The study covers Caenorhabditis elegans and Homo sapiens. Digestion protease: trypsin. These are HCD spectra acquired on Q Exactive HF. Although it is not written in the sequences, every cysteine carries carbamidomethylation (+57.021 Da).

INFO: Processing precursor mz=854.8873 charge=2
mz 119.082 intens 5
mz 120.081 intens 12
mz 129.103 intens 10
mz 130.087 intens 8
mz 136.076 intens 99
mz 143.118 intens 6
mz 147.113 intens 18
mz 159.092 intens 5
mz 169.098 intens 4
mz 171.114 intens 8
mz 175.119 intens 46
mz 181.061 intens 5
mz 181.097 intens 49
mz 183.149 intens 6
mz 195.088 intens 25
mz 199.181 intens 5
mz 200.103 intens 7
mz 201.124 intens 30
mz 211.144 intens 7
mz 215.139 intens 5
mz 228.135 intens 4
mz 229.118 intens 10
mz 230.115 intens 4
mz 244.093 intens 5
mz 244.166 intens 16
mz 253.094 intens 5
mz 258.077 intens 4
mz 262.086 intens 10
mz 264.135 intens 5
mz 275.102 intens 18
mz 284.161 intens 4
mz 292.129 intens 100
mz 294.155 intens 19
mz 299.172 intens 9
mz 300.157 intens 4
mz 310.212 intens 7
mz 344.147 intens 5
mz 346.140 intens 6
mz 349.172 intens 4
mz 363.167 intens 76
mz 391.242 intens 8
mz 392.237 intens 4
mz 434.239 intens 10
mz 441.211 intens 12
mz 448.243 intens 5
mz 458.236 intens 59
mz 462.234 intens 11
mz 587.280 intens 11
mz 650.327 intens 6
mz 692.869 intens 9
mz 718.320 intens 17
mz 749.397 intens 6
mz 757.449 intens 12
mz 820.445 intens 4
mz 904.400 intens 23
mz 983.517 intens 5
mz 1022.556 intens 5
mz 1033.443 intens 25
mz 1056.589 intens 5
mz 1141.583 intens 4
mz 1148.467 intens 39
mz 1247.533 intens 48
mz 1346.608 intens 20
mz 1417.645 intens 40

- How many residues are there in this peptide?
  Its length is 14 residues.

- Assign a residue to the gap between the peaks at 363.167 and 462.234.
  The gap is 99.067, which matches valine (V), residue mass 99.068.

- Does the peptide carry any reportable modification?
  No, there is none to report.

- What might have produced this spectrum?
  #1 YQAVVDEWMEPADR - 0.99

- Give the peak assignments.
  Imm-Y = 136.08, AV-CO internal = 143.12, Imm-W = 159.09, PA internal = 169.10, AV internal = 171.11, y1 = 175.12, QA internal = 200.10, a2 = 264.14, b2-NH3 = 275.10, b2 = 292.13, QAV internal = 299.17, VDE internal = 344.15, b3-NH3 = 346.14, b3 = 363.17, a4 = 434.24, y4-NH3 = 441.21, y4 = 458.24, b4 = 462.23, y5 = 587.28, y6 = 718.32, y7 = 904.40, y8 = 1033.44, y9 = 1148.47, y10 = 1247.53, y11 = 1346.61, y12 = 1417.65

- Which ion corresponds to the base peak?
  m/z 292.129 is labelled b2, which refers to the first 2 residues (YQ), charge 1+.

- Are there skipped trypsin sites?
  It has none.

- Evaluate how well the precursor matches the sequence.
  Expected m/z 854.8854; deviation +2.2 ppm.

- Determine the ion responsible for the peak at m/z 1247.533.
  The peak at m/z 1247.533 is the ion y10, which here means the last 10 residues (VDEWMEPADR), charge 1+.